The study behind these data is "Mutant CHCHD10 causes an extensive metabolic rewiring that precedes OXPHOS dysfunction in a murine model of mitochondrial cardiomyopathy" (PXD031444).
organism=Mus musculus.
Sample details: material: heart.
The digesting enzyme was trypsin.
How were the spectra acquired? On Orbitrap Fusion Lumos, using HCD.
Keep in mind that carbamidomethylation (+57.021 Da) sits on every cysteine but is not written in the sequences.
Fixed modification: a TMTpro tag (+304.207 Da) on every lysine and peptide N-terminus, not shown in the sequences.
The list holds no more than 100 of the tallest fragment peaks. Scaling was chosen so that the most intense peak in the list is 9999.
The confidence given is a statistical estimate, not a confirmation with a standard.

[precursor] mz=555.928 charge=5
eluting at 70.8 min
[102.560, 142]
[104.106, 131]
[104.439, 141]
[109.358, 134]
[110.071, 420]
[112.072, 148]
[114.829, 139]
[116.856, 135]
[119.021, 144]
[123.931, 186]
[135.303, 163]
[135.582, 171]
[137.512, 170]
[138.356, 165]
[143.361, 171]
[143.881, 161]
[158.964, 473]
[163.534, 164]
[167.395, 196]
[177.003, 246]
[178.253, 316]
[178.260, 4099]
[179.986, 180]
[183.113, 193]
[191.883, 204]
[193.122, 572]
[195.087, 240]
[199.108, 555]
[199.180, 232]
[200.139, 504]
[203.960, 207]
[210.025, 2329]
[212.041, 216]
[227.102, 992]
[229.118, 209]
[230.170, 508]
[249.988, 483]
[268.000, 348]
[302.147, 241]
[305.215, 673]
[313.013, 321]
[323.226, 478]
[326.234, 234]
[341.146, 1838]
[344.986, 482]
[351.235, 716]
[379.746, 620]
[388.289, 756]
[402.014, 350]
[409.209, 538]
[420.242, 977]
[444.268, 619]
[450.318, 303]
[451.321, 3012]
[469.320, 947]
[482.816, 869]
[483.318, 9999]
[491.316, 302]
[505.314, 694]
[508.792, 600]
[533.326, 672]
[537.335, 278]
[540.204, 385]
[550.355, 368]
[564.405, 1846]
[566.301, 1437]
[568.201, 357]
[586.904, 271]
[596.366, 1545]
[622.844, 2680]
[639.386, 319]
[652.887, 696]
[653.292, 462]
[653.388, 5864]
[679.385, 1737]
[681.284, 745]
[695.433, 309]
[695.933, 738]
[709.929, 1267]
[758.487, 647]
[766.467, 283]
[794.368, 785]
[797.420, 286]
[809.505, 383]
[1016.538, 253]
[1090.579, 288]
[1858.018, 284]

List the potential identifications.
DLKPENILLDEEGHIK (0.99)

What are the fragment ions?
- 451.32: y1
- 564.41: y2
- 351.24: y3^2
- 758.49: y4
- 379.75: y4^2
- 444.27: y5^2
- 508.79: y6^2
- 566.30: y7^2
- 622.84: y8^2
- 679.39: y9^2
- 420.24: b1
- 533.33: b2
- 483.32: b3^2
- 596.37: b5^2
- 653.39: b6^2
- 709.93: b7^2
- 766.47: b8^2
- 195.09: int(GH)
- 199.11: int(PE-CO)
- 227.10: int(PE)
- 229.12: int(LD)
- 341.15: int(PEN)
- 110.07: H immonium
- 305.22: cleaved tag

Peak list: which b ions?
b1, b2, b3, b5, b6, b7 and b8.

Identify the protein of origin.
Ribosomal protein S6 kinase alpha-1 (Rps6ka1, P18653), residues 187 to 202 (other genes whose proteins hold it: 4).

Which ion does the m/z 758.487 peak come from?
You are looking at y4 at m/z 758.487, which corresponds to the last 4 residues (GHIK), charge 1+.